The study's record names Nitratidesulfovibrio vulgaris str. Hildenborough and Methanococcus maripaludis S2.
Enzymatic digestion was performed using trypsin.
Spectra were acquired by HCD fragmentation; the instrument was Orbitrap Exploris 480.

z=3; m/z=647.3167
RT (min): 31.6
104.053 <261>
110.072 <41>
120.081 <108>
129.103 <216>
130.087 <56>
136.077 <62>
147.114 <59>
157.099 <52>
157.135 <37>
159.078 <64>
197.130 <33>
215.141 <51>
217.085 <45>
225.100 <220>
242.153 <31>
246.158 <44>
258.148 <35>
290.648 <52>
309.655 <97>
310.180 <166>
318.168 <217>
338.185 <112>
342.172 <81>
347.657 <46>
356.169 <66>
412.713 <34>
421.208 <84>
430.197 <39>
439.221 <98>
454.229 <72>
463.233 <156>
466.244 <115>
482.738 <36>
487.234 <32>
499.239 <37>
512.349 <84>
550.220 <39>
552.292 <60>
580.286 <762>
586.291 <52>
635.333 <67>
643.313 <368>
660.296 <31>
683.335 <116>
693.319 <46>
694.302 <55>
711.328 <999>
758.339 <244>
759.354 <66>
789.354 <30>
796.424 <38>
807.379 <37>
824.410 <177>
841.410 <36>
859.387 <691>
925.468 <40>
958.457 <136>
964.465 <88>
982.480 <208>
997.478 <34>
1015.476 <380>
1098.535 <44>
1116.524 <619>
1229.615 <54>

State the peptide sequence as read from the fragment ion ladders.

Charge 3+ and m/z 647.3167 put the neutral mass of the precursor at 1938.928 Da.

y-ion series, C-terminus onward, starting at 19.018 (water plus a proton):
y1 147.114: +128.096 = K
y2 310.180: +163.066 = Y
y3 439.221: +129.041 = E
y4 586.291: +147.070 = F
y5 643.313: +57.022 = G
y6 758.339: +115.026 = D
y7 859.387: +101.048 = T
y8 958.457: +99.070 = V
y9 1015.476: +57.019 = G
y10 1116.524: +101.048 = T
y11 1229.615: +113.091 = L/I
Whole peptide (MH+) minus the last y ion: 710.32 = residues not identified by this step

b ions, from the N-terminus, starting at a proton (1.007):
b2 225.100: +224.093 = maybe H + S; order not shown
b3 338.185: +113.085 = L/I
b4 466.244: +128.059 = Q
b5 580.286: +114.042 = N
b6 711.328: +131.042 = M
b7 824.410: +113.082 = L/I
b8 925.468: +101.058 = T
b9 982.480: +57.012 = G

From these steps alone: {224.093}LQNMLTGVTDGFEYK. L stands for leucine or isoleucine, which have the same mass.

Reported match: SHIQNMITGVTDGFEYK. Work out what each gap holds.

SH weighs 224.091, for the gap of 224.093.
Peptide mass: 1938.915 Da (calculated).

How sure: 0.99
Annotation: 147.114: y1, 310.180: y2, 439.221: y3, 586.291: y4, 643.313: y5, 758.339: y6, 859.387: y7, 430.197: y7++, 958.457: y8, 1015.476: y9, 1116.524: y10, 1229.615: y11, 225.100: b2, 338.185: b3, 466.244: b4, 580.286: b5, 290.648: b5++, 711.328: b6, 356.169: b6++, 824.410: b7, 412.713: b7++, 925.468: b8, 463.233: b8++, 982.480: b9, 129.103: y1-H2O, 130.087: y1-NH3, 421.208: y3-H2O, 997.478: y9-H2O, 499.239: y9-H2O++, 693.319: b6-H2O, 694.302: b6-NH3, 347.657: b6-NH3++, 807.379: b7-NH3, 454.229: b8-H2O++, 964.465: b9-H2O, 482.738: b9-H2O++, 552.292: a5, 683.335: a6, 157.099: GV internal, 159.078: TG internal, 197.130: IT-H2O internal, 215.141: IT internal, 217.085: TD internal, 242.153: IQ internal, 258.148: TGV internal, 487.234: IQNM internal, 104.053: M immonium, 110.072: H immonium, 120.081: F immonium, 136.077: Y immonium